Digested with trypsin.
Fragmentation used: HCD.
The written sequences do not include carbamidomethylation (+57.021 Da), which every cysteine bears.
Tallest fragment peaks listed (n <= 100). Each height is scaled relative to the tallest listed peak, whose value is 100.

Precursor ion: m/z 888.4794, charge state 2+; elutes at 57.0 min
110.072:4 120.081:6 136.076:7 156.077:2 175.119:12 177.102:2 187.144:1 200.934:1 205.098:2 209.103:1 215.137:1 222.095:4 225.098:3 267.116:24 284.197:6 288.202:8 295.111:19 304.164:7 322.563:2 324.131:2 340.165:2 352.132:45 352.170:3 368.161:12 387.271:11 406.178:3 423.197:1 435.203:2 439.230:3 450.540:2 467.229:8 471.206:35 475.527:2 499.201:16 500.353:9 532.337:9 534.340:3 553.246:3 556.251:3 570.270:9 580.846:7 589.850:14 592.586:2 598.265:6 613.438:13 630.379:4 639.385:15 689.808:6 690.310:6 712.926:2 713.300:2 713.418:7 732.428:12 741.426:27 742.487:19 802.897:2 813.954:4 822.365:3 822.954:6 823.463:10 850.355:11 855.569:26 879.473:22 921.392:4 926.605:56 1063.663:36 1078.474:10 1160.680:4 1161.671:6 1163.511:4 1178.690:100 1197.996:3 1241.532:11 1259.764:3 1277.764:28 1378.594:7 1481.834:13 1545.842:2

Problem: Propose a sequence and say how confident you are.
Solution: MYGFVN(deam)HALELLVIR
Assignment confidence: very high

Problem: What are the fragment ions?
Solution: 110.072 imm(H); 120.081 imm(F); 136.076 imm(Y); 175.119 y1; 177.102 internal GF-CO; 205.098 internal GF; 209.103 internal HA; 267.116 a2; 288.202 y2; 295.111 b2; 304.164 internal GFV; 324.131 internal N(deam)HA; 352.132 b3; 368.161 internal YGF; 387.271 y3; 423.197 internal VN(deam)HA; 467.229 internal YGFV; 471.206 a4; 499.201 b4; 500.353 y4; 532.337 y9++; 570.270 a5; 580.846 y10-H2O++; 589.850 y10++; 598.265 b5; 613.438 y5; 630.379 y11-H2O++; 639.385 y11++; 712.926 y12++; 713.300 b6; 732.428 y13-H2O++; 741.426 y13++; 742.487 y6; 813.954 y14-H2O++; 822.365 a7; 822.954 y14++; 850.355 b7; 855.569 y7; 879.473 prec-H2O++; 921.392 b8; 926.605 y8; 1063.663 y9; 1160.680 y10-H2O; 1161.671 y10-NH3; 1163.511 b10; 1178.690 y10; 1259.764 y11-H2O; 1277.764 y11; 1481.834 y13

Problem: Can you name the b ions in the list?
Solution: b2, b3, b4, b5, b6, b7, b8 and b10.